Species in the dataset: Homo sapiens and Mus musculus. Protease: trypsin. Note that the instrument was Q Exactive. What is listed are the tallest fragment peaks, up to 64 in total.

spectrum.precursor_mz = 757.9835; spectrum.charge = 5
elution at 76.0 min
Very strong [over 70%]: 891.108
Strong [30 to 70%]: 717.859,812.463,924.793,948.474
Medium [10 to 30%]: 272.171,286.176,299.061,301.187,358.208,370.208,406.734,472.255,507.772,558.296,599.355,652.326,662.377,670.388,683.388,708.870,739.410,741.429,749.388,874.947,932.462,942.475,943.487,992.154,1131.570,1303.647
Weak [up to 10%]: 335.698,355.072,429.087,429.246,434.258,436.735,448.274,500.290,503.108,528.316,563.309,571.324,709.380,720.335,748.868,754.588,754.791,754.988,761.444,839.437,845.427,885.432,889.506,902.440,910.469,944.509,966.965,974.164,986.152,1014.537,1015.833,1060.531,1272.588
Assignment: KKAEAAAAAMATPARPGEAEDAAERPLQDEPAAAAGPGK
Posterior probability: 90%
Elemental formula: C159H261N49O56S
Theoretical neutral mass: 3784.8802 Da
Precursor error: +0.2 ppm
Bonds covered: 17 of 38
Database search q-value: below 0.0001
From protein: Zinc finger CCHC domain-containing protein 3 (ZCCHC3, Q9NUD5)
Order taken from the database: K1-A5, P13-E20, A23-E30, P31-A32, P37-K39
Assignments:
mz,ion
891.11,y(27)^3+
948.47,y(29)^3+
924.79,y(28)^3+
812.46,b(9)
741.43,b(8)
992.15,y(30)^3+
1303.65,y(14)-H2O
739.41,y(9)
406.73,b(9)^2+
670.39,b(7)
652.33,y(14)-H2O^2+
370.21,y(9)^2+
507.77,b(11)^2+
943.49,b(10)
472.26,b(10)^2+
558.30,b(12)^2+
874.95,y(18)^2+
301.19,y(3)
599.36,b(6)
932.46,y(19)^2+
358.21,y(4)
528.32,b(5)
335.70,b(7)^2+
1014.54,b(11)
1015.83,y(31)^3+
754.59,precursor-NH3^5+
839.44,y(17)^2+
754.79,precursor-NH3^5+ 13C
500.29,y(6)
429.25,y(5)
571.32,y(7)
754.99,precursor-NH3^5+ 13C2